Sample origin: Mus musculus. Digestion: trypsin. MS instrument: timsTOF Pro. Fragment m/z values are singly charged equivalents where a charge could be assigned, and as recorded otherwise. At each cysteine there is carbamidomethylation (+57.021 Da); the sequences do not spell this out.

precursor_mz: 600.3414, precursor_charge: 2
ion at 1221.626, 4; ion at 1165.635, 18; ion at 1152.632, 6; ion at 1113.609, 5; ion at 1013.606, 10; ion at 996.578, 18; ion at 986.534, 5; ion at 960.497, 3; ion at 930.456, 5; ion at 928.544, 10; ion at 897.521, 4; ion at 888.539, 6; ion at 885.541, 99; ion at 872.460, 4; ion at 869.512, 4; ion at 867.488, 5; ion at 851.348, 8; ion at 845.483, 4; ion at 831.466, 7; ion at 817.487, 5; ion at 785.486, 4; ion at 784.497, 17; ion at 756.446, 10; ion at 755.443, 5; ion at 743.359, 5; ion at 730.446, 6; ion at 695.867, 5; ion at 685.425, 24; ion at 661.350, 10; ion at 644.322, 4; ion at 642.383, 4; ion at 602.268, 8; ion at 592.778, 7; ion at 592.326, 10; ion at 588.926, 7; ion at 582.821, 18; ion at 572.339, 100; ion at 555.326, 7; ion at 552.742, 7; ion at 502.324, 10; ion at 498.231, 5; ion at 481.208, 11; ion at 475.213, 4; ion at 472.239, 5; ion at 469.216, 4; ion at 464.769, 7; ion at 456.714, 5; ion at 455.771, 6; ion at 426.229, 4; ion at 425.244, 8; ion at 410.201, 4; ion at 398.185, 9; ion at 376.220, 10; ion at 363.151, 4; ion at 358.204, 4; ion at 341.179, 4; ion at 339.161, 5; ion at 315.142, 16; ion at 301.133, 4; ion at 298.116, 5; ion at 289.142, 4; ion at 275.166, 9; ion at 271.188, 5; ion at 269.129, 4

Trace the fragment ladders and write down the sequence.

Neutral mass 1198.668 Da (precursor m/z 600.3414, 2+).

y series (read from the C-terminus; start 19.018, water plus a proton):
y2 275.166: +256.148 = a gap that may be K + Q (this step gives no order)
y3 376.220: +101.054 = T
y5 572.339: +196.119 = a gap that may be P + V (this step gives no order)
y6 685.425: +113.086 = L/I
y7 784.497: +99.072 = V
y8 885.541: +101.044 = T
y9 1013.606: +128.065 = Q
MH+ exceeds the last y ion by 186.07, corresponding to W

These singly charged ions give only part of the sequence: WQTVL{196.119}T{256.148}. L is written for L/I.

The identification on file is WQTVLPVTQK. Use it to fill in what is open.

196.119 Da is PV, whose residues add up to 196.121.
256.148 Da is QK, whose residues add up to 256.154.
The peptide's calculated mass is 1198.671 Da.

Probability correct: 99%
Marked peaks: y2 +QK (275.166); y3 +T (376.220); y5 +PV (572.339); y6 +L (685.425); y7 +V (784.497); y8 +T (885.541); y9 +Q (1013.606); b2 +WQ (315.142); y3-H2O (358.204); y9-NH3 (996.578); b2-NH3 (298.116); b3-H2O (398.185); b4-NH3 (498.231)